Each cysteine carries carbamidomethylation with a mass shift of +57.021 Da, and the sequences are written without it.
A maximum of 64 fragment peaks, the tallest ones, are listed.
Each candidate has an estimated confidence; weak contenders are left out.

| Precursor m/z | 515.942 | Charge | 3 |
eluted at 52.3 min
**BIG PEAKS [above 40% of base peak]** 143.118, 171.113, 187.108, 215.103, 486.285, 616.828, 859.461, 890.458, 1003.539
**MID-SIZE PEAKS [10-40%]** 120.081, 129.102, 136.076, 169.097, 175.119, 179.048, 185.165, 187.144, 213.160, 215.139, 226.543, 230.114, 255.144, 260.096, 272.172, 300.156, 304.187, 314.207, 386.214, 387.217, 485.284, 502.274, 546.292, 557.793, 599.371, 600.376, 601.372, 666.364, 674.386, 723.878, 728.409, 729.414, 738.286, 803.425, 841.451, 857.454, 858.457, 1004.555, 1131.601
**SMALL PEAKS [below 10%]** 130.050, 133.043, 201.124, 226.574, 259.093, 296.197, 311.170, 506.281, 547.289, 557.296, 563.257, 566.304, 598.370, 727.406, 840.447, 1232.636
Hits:
1. VDVTQLSEKELER [secure]
PTMs: none; Molecular formula: C65H112N18O25; Calculated monoisotopic mass: 1544.8046 Da; Source protein: Glutamate dehydrogenase (CBS1_04315, A0ABX5QRC7); Position in protein: 119-131; Protein's organism: Fervidobacterium changbaicum; Precursor neutral mass: 1544.804 Da; Order not fixed by the main ion series: E10-E12
Fragment assignments:
175.12  y1
187.11  a2
215.10  b2
502.27  y8²⁺
546.29  y4
557.30  y9-H2O²⁺
557.79  y9-NH3²⁺
566.30  y9²⁺
616.83  y10²⁺
666.36  y11²⁺
674.39  y5
723.88  y12²⁺
803.43  y6
890.46  y7
1003.54  y8
1131.60  y9

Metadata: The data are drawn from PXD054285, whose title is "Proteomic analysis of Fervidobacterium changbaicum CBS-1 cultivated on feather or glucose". organism=Fervidobacterium changbaicum. Comparative shotgun proteomics of the thermophilic bacterium Fervidobacterium changbaicum CBS-1 grown anaerobically on chicken feather or glucose as sole carbon source. Cellular proteome and exoproteome were analysed to find enzymes involved in feather keratin degradation. Recorded for this sample: strain: CBS-1; genome: CP026721. Digested with trypsin. For these measurements the instrument was Orbitrap Exploris 480.